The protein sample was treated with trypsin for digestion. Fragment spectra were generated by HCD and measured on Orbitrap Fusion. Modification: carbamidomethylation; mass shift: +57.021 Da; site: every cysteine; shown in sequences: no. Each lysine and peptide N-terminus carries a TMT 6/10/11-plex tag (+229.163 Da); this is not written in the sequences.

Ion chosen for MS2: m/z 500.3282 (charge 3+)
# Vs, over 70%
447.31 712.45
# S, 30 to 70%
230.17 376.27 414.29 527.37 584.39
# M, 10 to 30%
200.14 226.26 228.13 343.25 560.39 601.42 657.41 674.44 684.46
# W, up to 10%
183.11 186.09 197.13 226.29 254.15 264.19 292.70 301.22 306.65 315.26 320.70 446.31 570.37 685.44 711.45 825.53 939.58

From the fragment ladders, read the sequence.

The neutral mass is 1497.963 Da for the 3+ precursor at m/z 500.3282.

The y-ion series, read from the C-terminus, with a start of 19.018 (water plus a proton):
y1 376.27: +357.25 = K(+229.16)
y2 447.31: +71.04 = A
y3 560.39: +113.08 = L/I
y4 674.44: +114.05 = N
What remains between the final y ion and the whole peptide (MH+)? 824.53 = a gap that this step does not resolve

Reading from the N-terminal end, the b series starts at a proton (1.007):
b1 343.25: +342.24 = L/I with the terminal +229.16
b2 414.29: +71.04 = A
b3 527.37: +113.08 = L/I
b4 584.39: +57.02 = G
b5 712.45: +128.06 = Q
b6 825.53: +113.08 = L/I
b7 939.58: +114.05 = N
Mass difference, last b ion to MH+ minus H2O: 541.38 = a gap that this step does not resolve

Result: LALGQINIAK, 1497.965 Da (calculated). Caveat: nothing in these steps tells L from I.

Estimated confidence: 0.99
Peak annotations: 186.09 -> int. GQ; 200.14 -> int. IN-CO; 228.13 -> int. IN; 230.17 -> intact tag; 315.26 -> a1; 343.25 -> b1; 376.27 -> y1; 414.29 -> b2; 447.31 -> y2; 527.37 -> b3; 560.39 -> y3; 584.39 -> b4; 657.41 -> y4-NH3; 674.44 -> y4; 684.46 -> a5; 712.45 -> b5; 825.53 -> b6; 939.58 -> b7